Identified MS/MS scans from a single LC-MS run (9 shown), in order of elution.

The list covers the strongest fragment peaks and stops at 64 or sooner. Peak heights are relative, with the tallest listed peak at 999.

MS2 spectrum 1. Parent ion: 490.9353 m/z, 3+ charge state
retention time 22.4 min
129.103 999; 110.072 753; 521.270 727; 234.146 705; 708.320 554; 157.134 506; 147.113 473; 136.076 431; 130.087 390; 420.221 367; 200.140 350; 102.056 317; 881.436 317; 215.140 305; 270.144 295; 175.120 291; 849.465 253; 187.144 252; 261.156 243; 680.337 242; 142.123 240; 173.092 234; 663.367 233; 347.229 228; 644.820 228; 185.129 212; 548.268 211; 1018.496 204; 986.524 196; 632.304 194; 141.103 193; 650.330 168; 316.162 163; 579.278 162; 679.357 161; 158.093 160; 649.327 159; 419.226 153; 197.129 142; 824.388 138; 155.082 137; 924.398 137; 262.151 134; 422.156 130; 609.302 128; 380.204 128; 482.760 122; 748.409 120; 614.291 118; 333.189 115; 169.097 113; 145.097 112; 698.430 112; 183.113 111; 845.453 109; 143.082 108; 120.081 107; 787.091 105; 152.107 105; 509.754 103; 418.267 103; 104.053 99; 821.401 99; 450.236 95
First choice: ITAAQHSVTGSAISK
Reliability: high
Modified residues: none
Calculated monoisotopic mass: 1469.7838 Da
Matched intensity: 34%
Bonds covered: 9 of 14
Species: Dicentrarchus labrax
Neutral mass: 1469.784 Da
Fragment ions: {"y1": 147.113, "y2": 234.146, "y3": 347.229, "y4": 418.267, "y7": 663.367, "y9": 849.465, "y10": 986.524, "y14++": 679.357, "b2": 215.140, "y1-H2O": 129.103, "y1-NH3": 130.087, "b2-H2O": 197.129, "a2": 187.144, "H immonium": 110.072}

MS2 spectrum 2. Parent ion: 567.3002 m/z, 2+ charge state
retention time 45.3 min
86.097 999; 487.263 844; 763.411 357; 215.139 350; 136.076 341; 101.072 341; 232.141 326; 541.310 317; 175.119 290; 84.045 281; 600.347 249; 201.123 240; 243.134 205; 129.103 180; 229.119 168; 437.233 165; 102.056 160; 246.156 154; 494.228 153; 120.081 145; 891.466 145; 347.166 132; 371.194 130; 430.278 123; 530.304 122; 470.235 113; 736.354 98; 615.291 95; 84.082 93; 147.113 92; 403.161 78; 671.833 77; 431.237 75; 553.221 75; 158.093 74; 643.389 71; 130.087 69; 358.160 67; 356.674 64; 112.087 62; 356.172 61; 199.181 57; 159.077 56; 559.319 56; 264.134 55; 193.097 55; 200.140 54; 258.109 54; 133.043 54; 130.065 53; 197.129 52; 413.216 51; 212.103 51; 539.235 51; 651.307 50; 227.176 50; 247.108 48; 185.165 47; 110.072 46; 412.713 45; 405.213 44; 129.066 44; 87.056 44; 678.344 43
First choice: LEQYLPNTR
Reliability: high
Modified residues: none
Calculated monoisotopic mass: 1132.5877 Da
Matched intensity: 57%
Bonds covered: 5 of 8
Neutral mass: 1132.586 Da
Fragment ions: {"y1": 175.119, "y4": 487.263, "y5": 600.347, "y6": 763.411, "y7": 891.466, "b2": 243.134, "b3": 371.194, "y1-NH3": 158.093, "y4-NH3": 470.235, "y7-H2O++": 437.233, "a2": 215.139, "int. PN": 212.103, "int. EQ": 258.109, "int. QYL": 405.213, "E-H2O immonium": 84.045, "L/I immonium": 86.097, "N immonium": 87.056, "Q immonium": 101.072, "E immonium": 102.056, "R-NH3 immonium": 112.087, "Y immonium": 136.076}

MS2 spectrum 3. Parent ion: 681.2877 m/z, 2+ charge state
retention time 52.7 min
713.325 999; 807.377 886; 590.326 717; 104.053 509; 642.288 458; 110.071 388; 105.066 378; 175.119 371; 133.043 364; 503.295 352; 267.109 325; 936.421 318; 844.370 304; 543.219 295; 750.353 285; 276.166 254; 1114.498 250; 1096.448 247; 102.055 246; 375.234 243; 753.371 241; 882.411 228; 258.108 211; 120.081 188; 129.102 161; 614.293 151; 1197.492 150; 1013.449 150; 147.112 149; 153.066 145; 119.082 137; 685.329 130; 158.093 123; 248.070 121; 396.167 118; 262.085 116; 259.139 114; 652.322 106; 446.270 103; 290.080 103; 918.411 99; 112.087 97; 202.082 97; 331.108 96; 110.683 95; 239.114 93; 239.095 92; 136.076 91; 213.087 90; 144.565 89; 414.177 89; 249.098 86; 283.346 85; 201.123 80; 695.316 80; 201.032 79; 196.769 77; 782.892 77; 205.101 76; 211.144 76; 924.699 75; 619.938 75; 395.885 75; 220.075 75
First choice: SC[+57.0215]TMETC[+57.0215]AFVR
Reliability: high
Modified residues: carbamidomethylation on C2 and carbamidomethylation on C7
Calculated monoisotopic mass: 1360.5574 Da
Matched intensity: 24%
Bonds covered: 6 of 10
Species: Dicentrarchus labrax
Neutral mass: 1360.561 Da
Fragment ions: {"y1": 175.119, "y5": 652.322, "y6": 753.371, "y7": 882.411, "y8": 1013.449, "y9": 1114.498, "b2": 248.070, "y1-NH3": 158.093, "b3-H2O": 331.108, "a2": 220.075, "E immonium": 102.055, "M immonium": 104.053, "R-NH3 immonium": 112.087, "F immonium": 120.081, "C(cam) immonium": 133.043}
Likely also present: HEFEVAMTC[+57.0215]EGC[+57.0215]SGAVTR [z=3] - b2 267.109, y2 276.166, y3 375.234, b3 414.177, y4 446.270, y5 503.295, b4 543.219, y6 590.326, b5 642.288, b6 713.325, y7 750.353, y8 807.377, b7 844.370, y9 936.421, y10 1096.448, y11 1197.492

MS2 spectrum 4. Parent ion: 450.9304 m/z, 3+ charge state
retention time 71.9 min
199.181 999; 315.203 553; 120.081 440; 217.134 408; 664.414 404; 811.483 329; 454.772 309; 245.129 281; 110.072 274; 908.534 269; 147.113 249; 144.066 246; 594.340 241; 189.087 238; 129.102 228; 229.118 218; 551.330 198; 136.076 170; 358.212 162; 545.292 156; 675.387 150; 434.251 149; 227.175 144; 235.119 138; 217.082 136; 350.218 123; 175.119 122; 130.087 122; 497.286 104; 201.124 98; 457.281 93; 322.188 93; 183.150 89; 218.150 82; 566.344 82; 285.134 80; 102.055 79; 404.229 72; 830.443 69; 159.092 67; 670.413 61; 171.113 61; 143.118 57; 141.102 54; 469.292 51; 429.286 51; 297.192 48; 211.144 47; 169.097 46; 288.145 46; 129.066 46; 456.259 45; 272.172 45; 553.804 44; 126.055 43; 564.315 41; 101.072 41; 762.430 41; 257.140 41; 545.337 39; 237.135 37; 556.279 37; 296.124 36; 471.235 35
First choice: IIDTPFLVHPAK
Reliability: high
Modified residues: none
Calculated monoisotopic mass: 1349.7707 Da
Matched intensity: 76%
Bonds covered: 8 of 11
Neutral mass: 1349.769 Da
Fragment ions: {"y1": 147.113, "y2": 218.150, "y3": 315.203, "y5": 551.330, "y6": 664.414, "y7": 811.483, "y8": 908.534, "y8++": 454.772, "b2": 227.175, "y1-H2O": 129.102, "y1-NH3": 130.087, "y2-NH3": 201.124, "y3-H2O": 297.192, "y4-H2O": 434.251, "y10-H2O++": 553.804, "a2": 199.181, "int. PA-CO": 141.102, "int. PA": 169.097, "int. DT-CO": 189.087, "int. DT": 217.082, "int. PF-CO": 217.134, "int. ID": 229.118, "int. HP": 235.119, "int. VH": 237.135, "int. PF": 245.129, "int. LVH": 350.218, "int. PFL": 358.212, "int. PFLV": 457.281, "int. FLVH": 497.286, "int. PFLVH": 594.340, "H immonium": 110.072, "F immonium": 120.081}

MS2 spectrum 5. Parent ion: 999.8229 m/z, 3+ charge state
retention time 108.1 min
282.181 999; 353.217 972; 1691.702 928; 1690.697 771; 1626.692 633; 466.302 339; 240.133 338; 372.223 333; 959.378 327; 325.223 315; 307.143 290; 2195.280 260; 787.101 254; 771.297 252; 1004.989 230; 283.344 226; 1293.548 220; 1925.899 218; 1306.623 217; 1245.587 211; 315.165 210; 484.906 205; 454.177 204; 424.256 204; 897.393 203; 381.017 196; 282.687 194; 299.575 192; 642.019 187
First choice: IAPAIATGNTVVAKPSEMTSVTSWMM[+15.9949]C[+57.0215]K
Reliability: fairly high
Modified residues: oxidation on M26 and carbamidomethylation on C27
Calculated monoisotopic mass: 2996.4480 Da
Matched intensity: 65%
Bonds covered: 8 of 27
Species: Dicentrarchus labrax
Neutral mass: 2996.447 Da
Fragment ions: {"y2": 307.143, "y3": 454.177, "y5": 771.297, "y7": 959.378, "y14": 1690.697, "b3": 282.181, "b4": 353.217, "b5": 466.302, "y14-CH4SO": 1626.692, "a4": 325.223, "int. APA": 240.133, "int. NTV": 315.165, "y14 iso1": 1691.702}

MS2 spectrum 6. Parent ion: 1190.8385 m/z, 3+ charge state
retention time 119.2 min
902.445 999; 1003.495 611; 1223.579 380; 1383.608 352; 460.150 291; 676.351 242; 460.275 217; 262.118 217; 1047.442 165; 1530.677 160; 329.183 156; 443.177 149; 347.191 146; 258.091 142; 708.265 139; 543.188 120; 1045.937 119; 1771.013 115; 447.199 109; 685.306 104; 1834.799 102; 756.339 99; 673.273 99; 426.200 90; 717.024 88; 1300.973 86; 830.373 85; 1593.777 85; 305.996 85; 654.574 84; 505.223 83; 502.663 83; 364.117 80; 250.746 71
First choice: NFNAGWC[+57.0215]TIGASSNPC[+57.0215]SDTFC[+57.0215]GYTPESEIEAK
Reliability: fairly high
Modified residues: carbamidomethylation on C7, carbamidomethylation on C16 and carbamidomethylation on C21
Calculated monoisotopic mass: 3569.4810 Da
Matched intensity: 78%
Bonds covered: 11 of 31
Neutral mass: 3569.494 Da
Fragment ions: {"y3": 347.191, "y4": 460.275, "y6": 676.351, "y8": 902.445, "y9": 1003.495, "y11": 1223.579, "y12": 1383.608, "y13": 1530.677, "y18++": 1045.937, "b2": 262.118, "b4": 447.199, "y3-H2O": 329.183, "b6-NH3": 673.273, "b9-NH3": 1047.442, "int. PC[+57.0215]": 258.091, "int. PESE": 443.177, "int. PC[+57.0215]SD": 460.150, "int. PESEIE": 685.306, "int. PC[+57.0215]SDTF": 708.265}

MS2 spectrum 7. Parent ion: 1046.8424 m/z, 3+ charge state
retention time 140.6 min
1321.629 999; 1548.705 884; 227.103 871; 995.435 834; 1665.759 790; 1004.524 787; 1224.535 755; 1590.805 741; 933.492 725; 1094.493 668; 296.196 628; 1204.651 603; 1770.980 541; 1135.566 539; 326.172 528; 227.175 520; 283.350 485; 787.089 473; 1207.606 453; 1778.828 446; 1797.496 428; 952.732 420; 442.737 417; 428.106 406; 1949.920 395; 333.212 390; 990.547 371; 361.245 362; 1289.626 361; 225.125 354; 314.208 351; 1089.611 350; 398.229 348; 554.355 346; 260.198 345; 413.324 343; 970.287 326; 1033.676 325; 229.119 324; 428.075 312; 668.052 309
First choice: IQLWGHAIAVDWAEPEVEVDEDTMASVK
Reliability: fairly high
Modified residues: none
Calculated monoisotopic mass: 3137.5016 Da
Matched intensity: 27%
Bonds covered: 7 of 27
Species: Dicentrarchus labrax
Neutral mass: 3137.505 Da
Fragment ions: {"y3": 333.212, "y9": 995.435, "y10": 1094.493, "y14": 1548.705, "b9": 990.547, "b10": 1089.611, "b11": 1204.651, "b14": 1590.805, "b2-NH3": 225.125, "int. PEV": 326.172}

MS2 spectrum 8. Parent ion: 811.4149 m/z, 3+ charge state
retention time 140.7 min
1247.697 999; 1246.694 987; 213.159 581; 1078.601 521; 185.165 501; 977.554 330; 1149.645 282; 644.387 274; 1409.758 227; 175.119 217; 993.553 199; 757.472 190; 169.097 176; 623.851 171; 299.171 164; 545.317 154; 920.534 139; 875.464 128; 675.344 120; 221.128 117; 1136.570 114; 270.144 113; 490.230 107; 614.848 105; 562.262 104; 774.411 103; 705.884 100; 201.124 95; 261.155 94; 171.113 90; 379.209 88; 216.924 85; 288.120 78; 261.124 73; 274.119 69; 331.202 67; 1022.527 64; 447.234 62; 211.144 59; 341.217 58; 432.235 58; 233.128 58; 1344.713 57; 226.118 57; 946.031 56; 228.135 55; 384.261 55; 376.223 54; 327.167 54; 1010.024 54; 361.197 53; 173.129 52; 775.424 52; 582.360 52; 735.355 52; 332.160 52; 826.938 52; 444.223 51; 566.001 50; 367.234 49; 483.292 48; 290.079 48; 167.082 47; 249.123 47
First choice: VAQLGLAAGC[+57.0215]NQLNFTVLDWNK
Reliability: fairly high
Modified residues: carbamidomethylation on C10
Calculated monoisotopic mass: 2431.2318 Da
Matched intensity: 12%
Bonds covered: 11 of 21
Species: Dicentrarchus labrax
Neutral mass: 2431.223 Da
Fragment ions: {"y2": 261.155, "y3": 447.234, "y4": 562.262, "y5": 675.344, "y6": 774.411, "y7": 875.464, "y8": 1022.527, "y9": 1136.570, "b2": 171.113, "b3": 299.171, "b6": 582.360}
Likely also present: VLYPATGYLVLAWR [z=2] - y1 175.119, b2 213.159, y2 361.197, b3 376.223, y3 432.235, y4 545.317, y5 644.387, y6 757.472, y7 920.534, y8 977.554, y9 1078.601, y10 1149.645, y11 1246.694, y12 1409.758

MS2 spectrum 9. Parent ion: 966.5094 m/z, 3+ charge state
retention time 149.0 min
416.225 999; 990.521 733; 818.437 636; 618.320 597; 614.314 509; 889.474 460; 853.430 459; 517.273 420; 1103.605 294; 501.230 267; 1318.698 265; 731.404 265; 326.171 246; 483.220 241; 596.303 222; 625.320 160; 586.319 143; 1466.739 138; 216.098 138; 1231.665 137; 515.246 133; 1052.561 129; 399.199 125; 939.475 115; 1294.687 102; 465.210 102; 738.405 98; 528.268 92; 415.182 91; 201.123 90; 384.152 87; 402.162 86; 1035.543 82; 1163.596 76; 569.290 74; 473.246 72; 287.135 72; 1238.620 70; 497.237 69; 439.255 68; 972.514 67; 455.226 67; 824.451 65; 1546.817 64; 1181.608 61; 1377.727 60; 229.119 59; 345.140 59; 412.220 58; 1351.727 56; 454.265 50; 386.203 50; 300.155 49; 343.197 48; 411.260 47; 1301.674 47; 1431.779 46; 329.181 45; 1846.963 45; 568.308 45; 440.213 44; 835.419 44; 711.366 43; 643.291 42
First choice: VGSAADIPLDIGELDISQLTASLTTPSGR
Reliability: high
Modified residues: none
Calculated monoisotopic mass: 2896.5029 Da
Matched intensity: 79%
Bonds covered: 20 of 28
Neutral mass: 2896.506 Da
Fragment ions: {"y4": 416.225, "y5": 517.273, "y6": 618.320, "y7": 731.404, "y8": 818.437, "y9": 889.474, "y10": 990.521, "y11": 1103.605, "y12": 1231.665, "y13": 1318.698, "y14": 1431.779, "y15": 1546.817, "b5": 386.203, "b6": 501.230, "b7": 614.314, "b8": 711.366, "b9": 824.451, "b10": 939.475, "b11": 1052.561, "b13": 1238.620, "b15": 1466.739, "y4-NH3": 399.199, "y10-H2O": 972.514, "y13-NH3": 1301.674, "b6-H2O": 483.220, "b7-H2O": 596.303, "a7": 586.319, "int. IS": 201.123, "int. SQ": 216.098, "int. DI": 229.119, "int. GSAA": 287.135, "int. ADI": 300.155, "int. DIP": 326.171, "int. ISQ": 329.181, "int. QLT": 343.197, "int. SAAD": 345.140, "int. DIGE": 415.182, "int. DIPL": 439.255, "int. PLDIGE": 625.320}

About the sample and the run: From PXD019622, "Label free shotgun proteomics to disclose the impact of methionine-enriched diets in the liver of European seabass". Organism(s): Dicentrarchus labrax. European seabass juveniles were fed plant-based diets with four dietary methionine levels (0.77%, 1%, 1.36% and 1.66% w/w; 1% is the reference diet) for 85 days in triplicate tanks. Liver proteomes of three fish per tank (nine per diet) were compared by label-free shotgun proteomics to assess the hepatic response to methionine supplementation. Conditions of this sample: material: liver; time: 85 days of feeding. Protease: trypsin. Data were collected on Q Exactive.